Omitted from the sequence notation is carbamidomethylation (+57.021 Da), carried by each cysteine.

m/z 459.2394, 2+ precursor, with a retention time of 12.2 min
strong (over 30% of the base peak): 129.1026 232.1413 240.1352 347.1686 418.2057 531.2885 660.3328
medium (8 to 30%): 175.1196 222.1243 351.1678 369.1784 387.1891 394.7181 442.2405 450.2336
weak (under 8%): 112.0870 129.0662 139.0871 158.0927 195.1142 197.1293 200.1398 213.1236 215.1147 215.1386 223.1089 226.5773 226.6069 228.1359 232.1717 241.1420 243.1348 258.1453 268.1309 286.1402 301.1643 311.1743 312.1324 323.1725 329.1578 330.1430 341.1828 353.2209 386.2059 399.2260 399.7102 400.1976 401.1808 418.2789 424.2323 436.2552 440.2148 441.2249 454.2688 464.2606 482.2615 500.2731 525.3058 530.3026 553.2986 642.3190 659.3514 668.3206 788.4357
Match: EKELAN[+0.9840]GR, probability 99%
Modifications: deamidation on N6
Chemical formula: C37H64N12O15
Theoretical neutral mass: 916.4614 Da
Backbone bonds with an ion: 7 of 7
Neutral mass: 916.464 Da
Annotation:
y1: 175.1196
y2: 232.1413
y3: 347.1686
y4: 418.2057
y5: 531.2885
y6: 660.3328
y7: 788.4357
y7^2+: 394.7181
b2: 258.1453
b3: 387.1891
b4: 500.2731
y1-NH3: 158.0927
y2-NH3: 215.1147
y3-H2O: 329.1578
y3-NH3: 330.1430
y4-H2O: 400.1976
y4-NH3: 401.1808
y6-H2O: 642.3190
y7-NH3^2+: 386.2059
b2-H2O: 240.1352
b3-H2O: 369.1784
b4-H2O: 482.2615
b5-H2O: 553.2986
b6-H2O: 668.3206
precursor-H2O^2+: 450.2336
internal-EL-CO: 215.1386
internal-EL: 243.1348
immonium R-NH3: 112.0870

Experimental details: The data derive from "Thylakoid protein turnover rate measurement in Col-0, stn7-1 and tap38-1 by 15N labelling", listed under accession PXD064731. The sample analysed here came from Arabidopsis thaliana. Conditions of this sample: strain: Col-0; genotype: wild type; treatment: 15N metabolic labelling. The digestion used trypsin. Fragment spectra were generated by HCD and measured on Orbitrap Exploris 240.